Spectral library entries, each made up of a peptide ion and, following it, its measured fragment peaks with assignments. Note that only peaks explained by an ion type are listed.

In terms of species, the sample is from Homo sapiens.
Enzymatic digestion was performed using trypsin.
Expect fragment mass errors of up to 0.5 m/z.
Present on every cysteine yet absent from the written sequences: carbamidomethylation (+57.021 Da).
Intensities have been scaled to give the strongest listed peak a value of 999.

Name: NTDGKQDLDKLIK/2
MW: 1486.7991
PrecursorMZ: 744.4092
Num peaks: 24
129.11 999 y1-H2O
147.10 405 y1
188.08 217 a2
198.16 142 b2-H2O
216.09 491 b2
260.21 404 y2
373.26 197 y3
388.12 136 b4
501.39 441 y4
502.38 146 y4 13C
579.36 307 y10++
614.79 403 b11++
636.78 145 y11++
644.33 159 b6
671.35 263 b12++
687.38 199 y12++
735.88 580 p-H2O++
759.21 129 b7
844.50 214 y7
955.52 154 y8-NH3
972.60 272 y8
973.62 137 y8 13C
987.43 266 b9
1272.71 128 y11
Certainty: 99%

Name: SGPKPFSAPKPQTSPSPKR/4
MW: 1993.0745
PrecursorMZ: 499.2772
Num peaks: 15
157.06 330 y1-H2O
175.10 517 y1
307.61 282 b6++
370.18 278 b4
382.23 326 y3-H2O
400.27 490 y3
435.24 413 b9++
490.23 833 b10-H2O++ or y9-H2O++
495.01 667 p-H2O++++
584.33 999 y5
585.31 310 y5 13C
614.27 627 b6
683.28 446 b7-H2O
701.28 346 b7
772.35 676 b8 or y7
Certainty: 99%